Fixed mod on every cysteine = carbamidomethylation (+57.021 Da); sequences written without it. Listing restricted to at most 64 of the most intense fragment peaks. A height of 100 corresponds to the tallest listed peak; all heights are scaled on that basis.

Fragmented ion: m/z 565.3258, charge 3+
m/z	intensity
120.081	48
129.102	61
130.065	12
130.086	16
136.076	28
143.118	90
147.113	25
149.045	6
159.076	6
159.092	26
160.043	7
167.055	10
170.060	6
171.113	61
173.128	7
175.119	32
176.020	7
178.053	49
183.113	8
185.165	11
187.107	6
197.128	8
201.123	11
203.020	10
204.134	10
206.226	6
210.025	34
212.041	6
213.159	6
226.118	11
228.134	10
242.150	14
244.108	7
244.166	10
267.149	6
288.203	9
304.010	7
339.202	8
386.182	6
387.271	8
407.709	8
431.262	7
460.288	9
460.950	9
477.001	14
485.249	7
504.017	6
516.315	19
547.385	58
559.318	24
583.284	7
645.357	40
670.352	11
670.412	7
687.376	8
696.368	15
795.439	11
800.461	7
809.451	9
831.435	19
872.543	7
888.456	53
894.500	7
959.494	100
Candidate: TGAQPQIVVLQGAAGVGK
Confidence: 90%
Modifications: none
Chemical formula: C74H128N22O23
Theoretical neutral mass: 1692.9523 Da
Mass error: +1.9 ppm
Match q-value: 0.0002
Neutral mass: 1692.956 Da
Residues the ladder does not order: T1-G2, A3-Q6, G12-A13, A14-V16
Interpreted peaks: y1-H2O+ at 129.102, y1+ at 147.113, y7+ at 559.318, y1-NH3+ at 130.086, b7+ at 696.368, b8+ at 795.439, y8-NH3+ at 670.352, y2+ at 204.134, y8+ at 687.376, y5+ at 431.262, b9+ at 894.500, y9+ at 800.461, b6+ at 583.284, y2-NH3+ at 187.107, b2+ at 159.076

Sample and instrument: Species of origin: Homo sapiens. Sample conditions: material: oocyte (single cell); time: metaphase II; treatment: in vitro maturation. The proteins underwent trypsin digestion. The measurements used Q Exactive HF as the mass spectrometer and HCD for fragmentation.